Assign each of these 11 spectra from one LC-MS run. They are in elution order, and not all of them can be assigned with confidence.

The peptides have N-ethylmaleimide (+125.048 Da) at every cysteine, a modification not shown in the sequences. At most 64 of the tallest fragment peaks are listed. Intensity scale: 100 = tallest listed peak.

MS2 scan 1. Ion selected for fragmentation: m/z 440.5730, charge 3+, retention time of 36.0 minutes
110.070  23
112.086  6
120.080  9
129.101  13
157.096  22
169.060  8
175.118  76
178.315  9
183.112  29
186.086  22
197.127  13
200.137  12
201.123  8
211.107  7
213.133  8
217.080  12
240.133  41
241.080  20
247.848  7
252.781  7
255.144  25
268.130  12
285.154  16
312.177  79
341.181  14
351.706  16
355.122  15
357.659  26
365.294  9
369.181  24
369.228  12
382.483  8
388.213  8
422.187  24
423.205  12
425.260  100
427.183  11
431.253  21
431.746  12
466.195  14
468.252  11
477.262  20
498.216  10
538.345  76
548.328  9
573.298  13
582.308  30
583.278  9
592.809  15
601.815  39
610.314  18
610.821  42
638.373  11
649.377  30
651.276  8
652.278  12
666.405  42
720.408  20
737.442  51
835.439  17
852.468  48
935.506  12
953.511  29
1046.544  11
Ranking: {"VGQ[Ammonia-loss]VTDAQIIHR": "65%"}
Neutral mass: 1318.697 Da
Peak assignments:
110.070  23 immonium H
112.086  6 immonium R-NH3
120.080  9 ?
129.101  13 a_2
157.096  22 b_2
169.060  8 internal GQ[Ammonia-loss]
175.118  76 y_1
178.315  9 ?
183.112  29 internal Q[Ammonia-loss]V-CO
186.086  22 ?
197.127  13 ?
200.137  12 ?
201.123  8 internal VT
211.107  7 internal Q[Ammonia-loss]V
213.133  8 y_3++
217.080  12 internal TD
240.133  41 a_3
241.080  20 ?
247.848  7 ?
252.781  7 ?
255.144  25 ?
268.130  12 b_3
285.154  16 ?
312.177  79 y_2
341.181  14 ?
351.706  16 ?
355.122  15 ?
357.659  26 ?
365.294  9 ?
369.181  24 ?
369.228  12 y_6++
382.483  8 ?
388.213  8 ?
422.187  24 ?
423.205  12 ?
425.260  100 y_3
427.183  11 internal Q[Ammonia-loss]VTD
431.253  21 ?
431.746  12 ?
466.195  14 ?
468.252  11 b_5
477.262  20 y_8++
498.216  10 ?
538.345  76 y_4
548.328  9 ?
573.298  13 b_11++
582.308  30 y_10++
583.278  9 b_6
592.809  15 ?
601.815  39 y_11-H2O++
610.314  18 ?
610.821  42 y_11++
638.373  11 ?
649.377  30 y_5-NH3
651.276  8 ?
652.278  12 ?
666.405  42 y_5
720.408  20 y_6-NH3
737.442  51 y_6
835.439  17 y_7-NH3
852.468  48 y_7
935.506  12 y_8-H2O
953.511  29 y_8
1046.544  11 ?

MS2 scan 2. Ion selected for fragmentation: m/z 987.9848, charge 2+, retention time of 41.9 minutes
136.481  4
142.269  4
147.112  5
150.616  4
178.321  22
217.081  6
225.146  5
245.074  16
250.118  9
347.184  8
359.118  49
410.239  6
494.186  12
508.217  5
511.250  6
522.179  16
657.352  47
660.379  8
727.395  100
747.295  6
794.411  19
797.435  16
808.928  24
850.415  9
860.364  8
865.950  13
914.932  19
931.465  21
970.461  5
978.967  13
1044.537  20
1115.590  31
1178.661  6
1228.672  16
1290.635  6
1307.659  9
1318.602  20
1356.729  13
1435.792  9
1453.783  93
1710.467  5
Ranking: {"DQ[Deamidated]NYPGAIAIHHPNVAEK": "98%"}
Chemical formula: C87H131N25O28; Precursor error: -2.3 ppm; Share of listed intensity explained: 78%; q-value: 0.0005; From protein: Protease 1 (P15636); Protein positions: 343-360; Neutral mass: 1973.955 Da
Peak assignments:
136.481  4 ?
142.269  4 ?
147.112  5 y_1
150.616  4 ?
178.321  22 ?
217.081  6 a_2
225.146  5 ?
245.074  16 b_2
250.118  9 ?
347.184  8 ?
359.118  49 b_3
410.239  6 internal PGAIA
494.186  12 a_4
508.217  5 ?
511.250  6 internal PNVAE
522.179  16 b_4
657.352  47 y_6
660.379  8 ?
727.395  100 y_14++
747.295  6 b_7
794.411  19 y_7
797.435  16 ?
808.928  24 y_15++
850.415  9 b_16++
860.364  8 ?
865.950  13 y_16++
914.932  19 b_17++
931.465  21 y_8
970.461  5 ?
978.967  13 p-H2O++
1044.537  20 ?
1115.590  31 y_10
1178.661  6 ?
1228.672  16 y_11
1290.635  6 ?
1307.659  9 ?
1318.602  20 b_12
1356.729  13 y_13
1435.792  9 ?
1453.783  93 y_14
1710.467  5 ?

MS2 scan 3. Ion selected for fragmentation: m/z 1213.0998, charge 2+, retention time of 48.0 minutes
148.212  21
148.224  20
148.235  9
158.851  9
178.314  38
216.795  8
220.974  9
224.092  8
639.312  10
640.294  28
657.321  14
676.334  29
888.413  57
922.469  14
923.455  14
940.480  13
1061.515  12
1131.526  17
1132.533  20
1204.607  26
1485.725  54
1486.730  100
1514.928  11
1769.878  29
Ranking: {"QIEGQTPSVPASVAATPN[Deamidated]GAASQSR": "60%"}
Neutral mass: 2424.185 Da
Peak assignments:
148.212  21 ?
148.224  20 ?
148.235  9 ?
158.851  9 ?
178.314  38 ?
216.795  8 ?
220.974  9 ?
224.092  8 ?
639.312  10 b_6-H2O
640.294  28 b_6-NH3
657.321  14 b_6
676.334  29 y_7
888.413  57 y_9
922.469  14 b_9-H2O
923.455  14 b_9-NH3
940.480  13 b_9
1061.515  12 ?
1131.526  17 y_12
1132.533  20 y_12 isotope
1204.607  26 ?
1485.725  54 y_16
1486.730  100 ?
1514.928  11 ?
1769.878  29 ?

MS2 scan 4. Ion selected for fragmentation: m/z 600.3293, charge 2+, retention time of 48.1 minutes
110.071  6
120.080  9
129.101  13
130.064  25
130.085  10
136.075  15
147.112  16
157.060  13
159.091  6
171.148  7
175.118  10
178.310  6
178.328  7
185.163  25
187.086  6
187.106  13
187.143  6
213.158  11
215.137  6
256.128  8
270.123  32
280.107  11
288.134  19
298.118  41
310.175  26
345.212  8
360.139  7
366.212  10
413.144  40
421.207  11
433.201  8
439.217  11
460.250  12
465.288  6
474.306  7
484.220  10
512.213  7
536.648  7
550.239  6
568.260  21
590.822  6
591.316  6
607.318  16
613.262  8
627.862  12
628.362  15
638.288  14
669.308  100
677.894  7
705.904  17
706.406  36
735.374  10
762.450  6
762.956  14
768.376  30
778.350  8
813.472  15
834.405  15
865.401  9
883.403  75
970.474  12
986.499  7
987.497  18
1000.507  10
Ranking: {"LVH[Oxidation]VQFGGAGAK": "75%"}
Neutral mass: 1198.644 Da
Peak assignments:
110.071  6 immonium H
120.080  9 immonium F
129.101  13 y_1-H2O
130.064  25 ?
130.085  10 y_1-NH3
136.075  15 ?
147.112  16 y_1
157.060  13 ?
159.091  6 ?
171.148  7 ?
175.118  10 ?
178.310  6 ?
178.328  7 ?
185.163  25 a_2
187.086  6 ?
187.106  13 ?
187.143  6 ?
213.158  11 b_2
215.137  6 ?
256.128  8 ?
270.123  32 ?
280.107  11 ?
288.134  19 ?
298.118  41 ?
310.175  26 ?
345.212  8 ?
360.139  7 ?
366.212  10 b_3
413.144  40 ?
421.207  11 ?
433.201  8 ?
439.217  11 ?
460.250  12 y_6
465.288  6 ?
474.306  7 ?
484.220  10 ?
512.213  7 ?
536.648  7 ?
550.239  6 ?
568.260  21 ?
590.822  6 ?
591.316  6 p-H2O++
607.318  16 y_7
613.262  8 ?
627.862  12 ?
628.362  15 ?
638.288  14 ?
669.308  100 ?
677.894  7 ?
705.904  17 ?
706.406  36 ?
735.374  10 y_8
762.450  6 ?
762.956  14 ?
768.376  30 ?
778.350  8 ?
813.472  15 ?
834.405  15 ?
865.401  9 ?
883.403  75 ?
970.474  12 y_10-NH3
986.499  7 ?
987.497  18 y_10
1000.507  10 ?

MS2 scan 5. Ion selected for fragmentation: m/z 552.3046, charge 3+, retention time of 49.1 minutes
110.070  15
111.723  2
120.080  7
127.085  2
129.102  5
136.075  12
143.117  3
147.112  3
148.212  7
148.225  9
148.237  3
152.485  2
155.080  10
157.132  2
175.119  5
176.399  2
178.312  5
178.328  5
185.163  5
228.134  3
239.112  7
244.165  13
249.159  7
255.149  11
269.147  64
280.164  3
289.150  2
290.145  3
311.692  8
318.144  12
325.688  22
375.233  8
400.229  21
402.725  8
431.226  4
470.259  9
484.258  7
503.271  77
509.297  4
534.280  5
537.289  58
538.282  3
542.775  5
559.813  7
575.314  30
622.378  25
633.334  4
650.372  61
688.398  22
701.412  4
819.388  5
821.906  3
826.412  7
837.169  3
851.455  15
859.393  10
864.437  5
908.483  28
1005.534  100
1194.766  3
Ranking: {"RTAAHLPGYLAESLR": "99%"}
Chemical formula: C73H119N23O21; Precursor error: -1.9 ppm; Share of listed intensity explained: 77%; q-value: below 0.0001; From protein: Proteophosphoglycan ppg4 (FGENESH: predicted gene_12.35, A0A0K3CK00); Protein positions: 146-160; Neutral mass: 1653.892 Da
Peak assignments:
110.070  15 immonium H
111.723  2 ?
120.080  7 ?
127.085  2 internal PG-CO
129.102  5 ?
136.075  12 immonium Y
143.117  3 ?
147.112  3 ?
148.212  7 ?
148.225  9 ?
148.237  3 ?
152.485  2 ?
155.080  10 internal PG
157.132  2 ?
175.119  5 y_1
176.399  2 ?
178.312  5 ?
178.328  5 ?
185.163  5 ?
228.134  3 ?
239.112  7 ?
244.165  13 ?
249.159  7 ?
255.149  11 ?
269.147  64 b_5++
280.164  3 ?
289.150  2 ?
290.145  3 ?
311.692  8 ?
318.144  12 internal PGY
325.688  22 b_6++
375.233  8 y_3
400.229  21 b_4
402.725  8 b_8++
431.226  4 internal LPGY
470.259  9 ?
484.258  7 b_9++
503.271  77 y_9++
509.297  4 a_5
534.280  5 ?
537.289  58 b_5
538.282  3 ?
542.775  5 ?
559.813  7 y_10++
575.314  30 y_5
622.378  25 a_6
633.334  4 ?
650.372  61 b_6
688.398  22 y_6
701.412  4 ?
819.388  5 ?
821.906  3 ?
826.412  7 ?
837.169  3 ?
851.455  15 y_7
859.393  10 ?
864.437  5 ?
908.483  28 y_8
1005.534  100 y_9
1194.766  3 ?

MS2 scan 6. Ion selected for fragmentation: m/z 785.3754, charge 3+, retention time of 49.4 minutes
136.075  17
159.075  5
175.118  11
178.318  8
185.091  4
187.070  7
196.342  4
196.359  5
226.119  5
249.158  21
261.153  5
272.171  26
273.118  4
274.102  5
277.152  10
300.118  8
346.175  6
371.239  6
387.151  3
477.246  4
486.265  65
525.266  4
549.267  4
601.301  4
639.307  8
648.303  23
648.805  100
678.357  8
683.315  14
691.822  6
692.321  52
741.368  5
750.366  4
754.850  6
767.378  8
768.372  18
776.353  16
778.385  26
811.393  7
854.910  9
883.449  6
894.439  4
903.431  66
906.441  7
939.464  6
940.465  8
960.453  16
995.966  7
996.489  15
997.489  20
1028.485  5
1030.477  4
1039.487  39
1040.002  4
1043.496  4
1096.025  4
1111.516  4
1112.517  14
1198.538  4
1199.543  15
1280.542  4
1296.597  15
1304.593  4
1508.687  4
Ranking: {"YLSANPSLGFSSSHQPGSAQYR": "99%"}
Chemical formula: C103H152N30O34; Precursor error: -1.8 ppm; Share of listed intensity explained: 37%; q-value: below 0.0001; Neutral mass: 2353.104 Da
Peak assignments:
136.075  17 immonium Y
159.075  5 ?
175.118  11 y_1
178.318  8 ?
185.091  4 ?
187.070  7 ?
196.342  4 ?
196.359  5 ?
226.119  5 ?
249.158  21 a_2
261.153  5 ?
272.171  26 ?
273.118  4 internal SAN
274.102  5 ?
277.152  10 b_2
300.118  8 ?
346.175  6 b_3-H2O
371.239  6 ?
387.151  3 ?
477.246  4 ?
486.265  65 ?
525.266  4 ?
549.267  4 b_5
601.301  4 ?
639.307  8 ?
648.303  23 ?
648.805  100 ?
678.357  8 ?
683.315  14 ?
691.822  6 ?
692.321  52 ?
741.368  5 ?
750.366  4 ?
754.850  6 y_14++
767.378  8 ?
768.372  18 ?
776.353  16 ?
778.385  26 y_7
811.393  7 y_15++
854.910  9 y_16++
883.449  6 ?
894.439  4 y_17-H2O++
903.431  66 y_17++
906.441  7 y_8
939.464  6 ?
940.465  8 ?
960.453  16 y_18++
995.966  7 y_19++
996.489  15 ?
997.489  20 ?
1028.485  5 ?
1030.477  4 y_20-H2O++
1039.487  39 y_20++
1040.002  4 ?
1043.496  4 y_9
1096.025  4 y_21++
1111.516  4 ?
1112.517  14 y_10-H2O
1198.538  4 ?
1199.543  15 y_11-H2O
1280.542  4 ?
1296.597  15 ?
1304.593  4 y_12
1508.687  4 y_14

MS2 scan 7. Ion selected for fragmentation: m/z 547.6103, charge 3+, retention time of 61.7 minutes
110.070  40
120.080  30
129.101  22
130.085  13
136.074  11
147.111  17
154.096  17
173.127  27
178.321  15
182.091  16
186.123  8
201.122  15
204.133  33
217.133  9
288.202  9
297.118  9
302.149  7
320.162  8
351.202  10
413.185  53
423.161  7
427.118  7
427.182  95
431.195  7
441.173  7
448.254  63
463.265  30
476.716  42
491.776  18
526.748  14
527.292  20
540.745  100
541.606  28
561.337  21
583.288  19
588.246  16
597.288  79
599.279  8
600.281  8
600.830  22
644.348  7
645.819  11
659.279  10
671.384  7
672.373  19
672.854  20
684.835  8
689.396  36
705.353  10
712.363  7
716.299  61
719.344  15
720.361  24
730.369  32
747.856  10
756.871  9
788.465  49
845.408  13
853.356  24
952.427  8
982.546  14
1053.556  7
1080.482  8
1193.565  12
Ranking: {"QAD[Dehydrated]GSFAGHVQLPFGK": "65%"}
Neutral mass: 1639.809 Da
Peak assignments:
110.070  40 immonium H
120.080  30 immonium F
129.101  22 y_1-H2O
130.085  13 y_1-NH3
136.074  11 ?
147.111  17 y_1
154.096  17 ?
173.127  27 ?
178.321  15 ?
182.091  16 b_2-H2O
186.123  8 y_2-H2O
201.122  15 ?
204.133  33 y_2
217.133  9 ?
288.202  9 ?
297.118  9 b_3
302.149  7 internal PFG
320.162  8 ?
351.202  10 y_3
413.185  53 ?
423.161  7 b_5-H2O
427.118  7 ?
427.182  95 b_9++
431.195  7 ?
441.173  7 b_5
448.254  63 y_4
463.265  30 y_8++
476.716  42 b_10++
491.776  18 y_9++
526.748  14 ?
527.292  20 y_10++
540.745  100 b_11++
541.606  28 p-H2O+++
561.337  21 y_5
583.288  19 ?
588.246  16 b_6
597.288  79 b_12++
599.279  8 ?
600.281  8 ?
600.830  22 y_11++
644.348  7 y_12++
645.819  11 b_13++
659.279  10 b_7
671.384  7 ?
672.373  19 y_6-NH3
672.854  20 y_13++
684.835  8 ?
689.396  36 y_6
705.353  10 ?
712.363  7 y_14-H2O++
716.299  61 b_8
719.344  15 b_14++
720.361  24 ?
730.369  32 ?
747.856  10 b_15++
756.871  9 ?
788.465  49 y_7
845.408  13 ?
853.356  24 b_9
952.427  8 b_10
982.546  14 y_9
1053.556  7 ?
1080.482  8 b_11
1193.565  12 b_12

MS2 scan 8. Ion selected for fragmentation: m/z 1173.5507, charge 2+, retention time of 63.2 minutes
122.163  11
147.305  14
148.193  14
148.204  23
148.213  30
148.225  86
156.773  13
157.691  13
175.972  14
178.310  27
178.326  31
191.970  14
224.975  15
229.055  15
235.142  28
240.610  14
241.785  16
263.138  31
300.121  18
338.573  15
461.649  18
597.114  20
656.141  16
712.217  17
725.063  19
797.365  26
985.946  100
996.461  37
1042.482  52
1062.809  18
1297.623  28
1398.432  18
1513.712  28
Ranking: {"VYLPDSSASESTIQASYDDAVK": "90%"}
Chemical formula: C101H156N24O40; Precursor error: -1.8 ppm; Share of listed intensity explained: 38%; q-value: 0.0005; From protein: ADC synthase (FGENESH: predicted gene_7.14, A0A0K3CFQ4); Protein positions: 180-201; Neutral mass: 2345.087 Da
Peak assignments:
122.163  11 ?
147.305  14 ?
148.193  14 ?
148.204  23 ?
148.213  30 ?
148.225  86 ?
156.773  13 ?
157.691  13 ?
175.972  14 ?
178.310  27 ?
178.326  31 ?
191.970  14 ?
224.975  15 ?
229.055  15 ?
235.142  28 a_2
240.610  14 ?
241.785  16 ?
263.138  31 b_2
300.121  18 internal PDS
338.573  15 ?
461.649  18 ?
597.114  20 ?
656.141  16 ?
712.217  17 ?
725.063  19 ?
797.365  26 y_7
985.946  100 y_19++
996.461  37 y_9
1042.482  52 y_20++
1062.809  18 ?
1297.623  28 y_12
1398.432  18 ?
1513.712  28 ?

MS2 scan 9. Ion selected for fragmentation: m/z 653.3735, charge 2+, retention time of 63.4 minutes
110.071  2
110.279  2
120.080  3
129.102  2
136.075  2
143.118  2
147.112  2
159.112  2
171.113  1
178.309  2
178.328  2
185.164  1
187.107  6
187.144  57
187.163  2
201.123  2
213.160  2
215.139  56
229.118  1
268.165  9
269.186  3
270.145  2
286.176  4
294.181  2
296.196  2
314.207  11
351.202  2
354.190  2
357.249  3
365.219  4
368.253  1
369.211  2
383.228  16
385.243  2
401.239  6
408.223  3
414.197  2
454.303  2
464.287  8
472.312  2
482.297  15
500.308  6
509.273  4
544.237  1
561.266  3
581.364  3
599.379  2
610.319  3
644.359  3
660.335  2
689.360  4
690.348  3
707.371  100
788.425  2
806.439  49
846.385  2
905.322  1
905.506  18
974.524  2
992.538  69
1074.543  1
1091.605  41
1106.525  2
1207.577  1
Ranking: {"TLVSVVPTTNFK": "99%"}
Chemical formula: C60H100N14O18; Precursor error: -1.2 ppm; Share of listed intensity explained: 90%; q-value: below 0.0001; Neutral mass: 1304.732 Da
Peak assignments:
110.071  2 ?
110.279  2 ?
120.080  3 immonium F
129.102  2 y_1-H2O
136.075  2 ?
143.118  2 ?
147.112  2 y_1
159.112  2 internal VS-CO
171.113  1 ?
178.309  2 ?
178.328  2 ?
185.164  1 internal LV-CO
187.107  6 internal VS
187.144  57 a_2
187.163  2 ?
201.123  2 ?
213.160  2 internal LV
215.139  56 b_2
229.118  1 ?
268.165  9 internal VSV-H2O
269.186  3 ?
270.145  2 ?
286.176  4 internal VSV
294.181  2 y_2
296.196  2 b_3-H2O
314.207  11 b_3
351.202  2 ?
354.190  2 y_6++
357.249  3 ?
365.219  4 ?
368.253  1 ?
369.211  2 ?
383.228  16 b_4-H2O
385.243  2 internal VSVV
401.239  6 b_4
408.223  3 y_3
414.197  2 internal PTTN
454.303  2 ?
464.287  8 ?
472.312  2 a_5
482.297  15 b_5-H2O
500.308  6 b_5
509.273  4 y_4
544.237  1 ?
561.266  3 internal PTTNF
581.364  3 b_6-H2O
599.379  2 b_6
610.319  3 y_5
644.359  3 ?
660.335  2 ?
689.360  4 y_6-H2O
690.348  3 y_6-NH3
707.371  100 y_6
788.425  2 y_7-H2O
806.439  49 y_7
846.385  2 ?
905.322  1 ?
905.506  18 y_8
974.524  2 y_9-H2O
992.538  69 y_9
1074.543  1 ?
1091.605  41 y_10
1106.525  2 ?
1207.577  1 ?

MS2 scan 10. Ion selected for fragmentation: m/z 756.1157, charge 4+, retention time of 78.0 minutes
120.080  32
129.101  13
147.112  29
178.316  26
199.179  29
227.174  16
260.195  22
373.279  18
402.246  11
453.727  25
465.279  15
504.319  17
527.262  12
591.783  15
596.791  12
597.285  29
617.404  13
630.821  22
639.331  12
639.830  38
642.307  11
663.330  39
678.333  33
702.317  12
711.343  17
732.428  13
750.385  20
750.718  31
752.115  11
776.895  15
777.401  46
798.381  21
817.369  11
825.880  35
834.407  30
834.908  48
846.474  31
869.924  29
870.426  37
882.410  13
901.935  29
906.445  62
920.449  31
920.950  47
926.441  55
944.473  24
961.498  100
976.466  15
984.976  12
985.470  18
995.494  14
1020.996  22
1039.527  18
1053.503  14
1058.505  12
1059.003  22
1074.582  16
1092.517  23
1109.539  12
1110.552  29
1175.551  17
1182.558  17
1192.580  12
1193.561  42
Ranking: {"PRGFGYVEFETADNLSQALGASGHDLGGR": "99%"}
Chemical formula: C131H197N39O44; Precursor error: -1.3 ppm; Share of listed intensity explained: 50%; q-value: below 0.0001; From protein: BY PROTMAP: gi|472581792|gb|EMS19507.1| translation initiation factor eIF-4B [Rhodosporidium toruloides NP11] gi|647402528|emb|CDR48761.1| RHTO0S20e00826g1_1 [Rhodosporidium toruloides] (FGENESH: predicted gene_15.31, A0A0K3CMK3); Protein positions: 132-160; Neutral mass: 3020.434 Da
Peak assignments:
120.080  32 immonium F
129.101  13 ?
147.112  29 ?
178.316  26 ?
199.179  29 ?
227.174  16 ?
260.195  22 ?
373.279  18 ?
402.246  11 y_4
453.727  25 b_8++
465.279  15 ?
504.319  17 ?
527.262  12 b_9++
591.783  15 b_10++
596.791  12 ?
597.285  29 ?
617.404  13 ?
630.821  22 ?
639.331  12 ?
639.830  38 ?
642.307  11 b_11++
663.330  39 y_14++
678.333  33 b_6
702.317  12 ?
711.343  17 y_7
732.428  13 ?
750.385  20 ?
750.718  31 ?
752.115  11 ?
776.895  15 y_16++
777.401  46 b_7
798.381  21 y_8
817.369  11 ?
825.880  35 ?
834.407  30 y_17++
834.908  48 y_17++ isotope
846.474  31 ?
869.924  29 y_18++
870.426  37 y_18++ isotope
882.410  13 ?
901.935  29 ?
906.445  62 b_8
920.449  31 y_19++
920.950  47 y_19++ isotope
926.441  55 y_10
944.473  24 ?
961.498  100 ?
976.466  15 y_20-NH3++
984.976  12 y_20++
985.470  18 y_20++ isotope
995.494  14 ?
1020.996  22 ?
1039.527  18 y_11
1053.503  14 b_9
1058.505  12 y_21++
1059.003  22 y_21++ isotope
1074.582  16 ?
1092.517  23 ?
1109.539  12 ?
1110.552  29 y_12
1175.551  17 b_23-H2O++
1182.558  17 b_10
1192.580  12 ?
1193.561  42 ?

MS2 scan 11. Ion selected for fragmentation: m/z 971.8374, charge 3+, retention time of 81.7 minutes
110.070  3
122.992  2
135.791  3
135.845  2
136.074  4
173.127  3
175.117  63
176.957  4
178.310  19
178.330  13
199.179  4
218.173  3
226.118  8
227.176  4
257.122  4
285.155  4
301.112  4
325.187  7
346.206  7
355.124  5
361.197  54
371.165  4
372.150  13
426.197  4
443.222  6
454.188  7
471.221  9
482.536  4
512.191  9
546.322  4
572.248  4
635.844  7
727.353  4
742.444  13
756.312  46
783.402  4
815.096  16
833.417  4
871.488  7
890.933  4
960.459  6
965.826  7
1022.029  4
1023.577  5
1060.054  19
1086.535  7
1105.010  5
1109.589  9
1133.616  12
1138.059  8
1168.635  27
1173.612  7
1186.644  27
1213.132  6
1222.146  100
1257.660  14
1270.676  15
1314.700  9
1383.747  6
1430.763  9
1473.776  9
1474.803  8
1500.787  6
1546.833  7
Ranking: {"VNAN[Deamidated]APQVTSVDAVYIHYVEPVSLAAGK": "65%", "VN[Deamidated]ANAPQVTSVDAVYIHYVEPVSLAAGK": "30%"}
The fragments leave the site open.
From protein: Phosphoribosylformylglycinamidine synthase (FGENESH: predicted gene_6.483, A0A0K3CGM3); Protein positions: 22-49; Neutral mass: 2912.490 Da
Peak assignments, assuming the first:
110.070  3 immonium H
122.992  2 ?
135.791  3 ?
135.845  2 ?
136.074  4 immonium Y
173.127  3 ?
175.117  63 ?
176.957  4 ?
178.310  19 ?
178.330  13 ?
199.179  4 ?
218.173  3 ?
226.118  8 ?
227.176  4 ?
257.122  4 ?
285.155  4 b_3
301.112  4 internal NAN[Deamidated]
325.187  7 internal PQV
346.206  7 y_4
355.124  5 ?
361.197  54 ?
371.165  4 ?
372.150  13 internal NAN[Deamidated]A
426.197  4 ?
443.222  6 a_5
454.188  7 b_5-NH3
471.221  9 b_5
482.536  4 ?
512.191  9 ?
546.322  4 y_6
572.248  4 ?
635.844  7 y_12++
727.353  4 ?
742.444  13 y_8
756.312  46 ?
783.402  4 ?
815.096  16 ?
833.417  4 ?
871.488  7 y_9
890.933  4 b_17++
960.459  6 ?
965.826  7 p-H2O+++
1022.029  4 ?
1023.577  5 ?
1060.054  19 y_20++
1086.535  7 b_20++
1105.010  5 ?
1109.589  9 y_21++
1133.616  12 y_11
1138.059  8 ?
1168.635  27 ?
1173.612  7 y_22++
1186.644  27 ?
1213.132  6 y_23-H2O++
1222.146  100 y_23++
1257.660  14 y_24++
1270.676  15 y_12
1314.700  9 ?
1383.747  6 y_13
1430.763  9 ?
1473.776  9 ?
1474.803  8 ?
1500.787  6 ?
1546.833  7 y_14

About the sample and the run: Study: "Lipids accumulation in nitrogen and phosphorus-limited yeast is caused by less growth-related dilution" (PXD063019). The study covers Yarrowia lipolytica and Rhodotorula toruloides. Experimental condition: strain: IFO0880; material: cells; method: label-free data-dependent acquisition, Orbitrap Fusion Lumos. The protein sample was treated with trypsin for digestion. Ion dissociation was performed by HCD.